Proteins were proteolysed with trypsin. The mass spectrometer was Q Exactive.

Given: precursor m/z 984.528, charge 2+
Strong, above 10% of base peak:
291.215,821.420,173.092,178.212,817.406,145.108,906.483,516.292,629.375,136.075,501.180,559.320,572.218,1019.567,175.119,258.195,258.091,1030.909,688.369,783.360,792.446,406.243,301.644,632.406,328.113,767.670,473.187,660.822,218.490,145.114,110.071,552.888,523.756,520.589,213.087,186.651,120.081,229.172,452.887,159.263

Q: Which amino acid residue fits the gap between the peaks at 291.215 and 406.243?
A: The difference is 115.028, which corresponds to aspartate (D), residue mass 115.027.

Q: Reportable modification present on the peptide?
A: Yes. To be listed: an iTRAQ 4-plex tag on the N-terminus and an iTRAQ 4-plex tag on K14.

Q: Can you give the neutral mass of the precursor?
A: 1967.041 Da, where the mass equals 2 times (m/z − 1.00728).

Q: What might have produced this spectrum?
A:
* (itraq4)-IVSDEEIYQDLLDK(itraq4) | near certain

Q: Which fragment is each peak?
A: {"136.08": "Imm-Y", "145.11": "cleaved tag", "258.20": "b1", "291.22": "y1", "406.24": "y2", "559.32": "b4", "632.41": "y4", "688.37": "b5", "817.41": "b6"}

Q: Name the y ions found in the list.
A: y1, y2 and y4.